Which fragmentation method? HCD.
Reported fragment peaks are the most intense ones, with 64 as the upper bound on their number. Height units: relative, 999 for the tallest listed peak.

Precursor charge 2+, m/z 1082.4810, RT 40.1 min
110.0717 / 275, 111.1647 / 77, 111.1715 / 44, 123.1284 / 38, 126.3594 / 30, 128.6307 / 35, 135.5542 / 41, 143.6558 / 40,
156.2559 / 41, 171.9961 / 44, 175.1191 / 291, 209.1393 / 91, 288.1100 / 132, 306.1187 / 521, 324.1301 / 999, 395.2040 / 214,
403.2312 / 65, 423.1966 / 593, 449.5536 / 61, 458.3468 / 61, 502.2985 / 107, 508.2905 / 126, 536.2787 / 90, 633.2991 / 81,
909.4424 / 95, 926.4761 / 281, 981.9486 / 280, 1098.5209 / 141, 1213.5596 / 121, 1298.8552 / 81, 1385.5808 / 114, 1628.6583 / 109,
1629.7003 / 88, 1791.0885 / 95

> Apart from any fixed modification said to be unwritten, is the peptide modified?
No reportable modification.

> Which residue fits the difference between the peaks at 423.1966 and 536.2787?
Subtraction gives 113.0821, which matches the residue mass of leucine or isoleucine (L/I) (113.0841).

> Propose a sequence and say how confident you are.
GEHVIDQGDDGDNFYVIDR - 0.99

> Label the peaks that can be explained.
175.12 -> y_1; 403.23 -> y_3; 502.30 -> y_4; 926.48 -> y_7; 1098.52 -> y_9; 1213.56 -> y_10; 1385.58 -> y_12; 1628.66 -> y_14; 324.13 -> b_3; 423.20 -> b_4; 536.28 -> b_5; 909.44 -> y_7-NH3; 306.12 -> b_3-H2O; 633.30 -> b_6-H2O; 395.20 -> a_4; 508.29 -> a_5; 110.07 -> Imm-H